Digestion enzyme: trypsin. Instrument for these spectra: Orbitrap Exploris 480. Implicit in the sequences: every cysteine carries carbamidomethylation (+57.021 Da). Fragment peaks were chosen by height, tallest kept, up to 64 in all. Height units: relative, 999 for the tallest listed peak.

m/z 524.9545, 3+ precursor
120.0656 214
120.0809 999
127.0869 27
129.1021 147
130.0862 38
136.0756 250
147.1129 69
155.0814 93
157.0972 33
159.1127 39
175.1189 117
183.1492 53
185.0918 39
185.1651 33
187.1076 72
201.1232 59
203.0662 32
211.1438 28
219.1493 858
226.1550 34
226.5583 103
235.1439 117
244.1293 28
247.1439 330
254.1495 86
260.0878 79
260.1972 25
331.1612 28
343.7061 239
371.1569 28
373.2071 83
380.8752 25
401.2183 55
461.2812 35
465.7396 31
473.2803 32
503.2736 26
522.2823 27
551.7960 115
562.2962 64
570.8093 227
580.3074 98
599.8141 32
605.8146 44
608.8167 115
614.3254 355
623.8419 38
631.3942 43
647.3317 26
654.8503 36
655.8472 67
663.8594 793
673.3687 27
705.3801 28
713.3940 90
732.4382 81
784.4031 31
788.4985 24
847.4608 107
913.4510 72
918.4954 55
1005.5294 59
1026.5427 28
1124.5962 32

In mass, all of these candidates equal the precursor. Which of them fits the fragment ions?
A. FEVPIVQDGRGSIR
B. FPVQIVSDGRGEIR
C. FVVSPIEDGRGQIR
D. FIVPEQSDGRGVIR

C, namely FVVSPIEDGRGQIR. Matches (b and y ions) = 3 for A, 2 for B, 11 for C and 2 for D.

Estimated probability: 99%
Annotated peaks: 120.0809: imm(F) | 157.0972: int SP-CO | 159.1127: int VS-CO | 175.1189: y1 | 183.1492: int PI-CO | 185.0918: int SP | 187.1076: int VS | 211.1438: int PI | 219.1493: a2 | 247.1439: b2 | 343.7061: y6 2+ | 401.2183: y7 2+ | 465.7396: y8 2+ | 473.2803: y4 | 522.2823: y9 2+ | 562.2962: y10-NH3 2+ | 570.8093: y10 2+ | 605.8146: y11-NH3 2+ | 614.3254: y11 2+ | 654.8503: y12-H2O 2+ | 663.8594: y12 2+ | 713.3940: y13 2+ | 784.4031: y7-NH3 | 913.4510: y8-NH3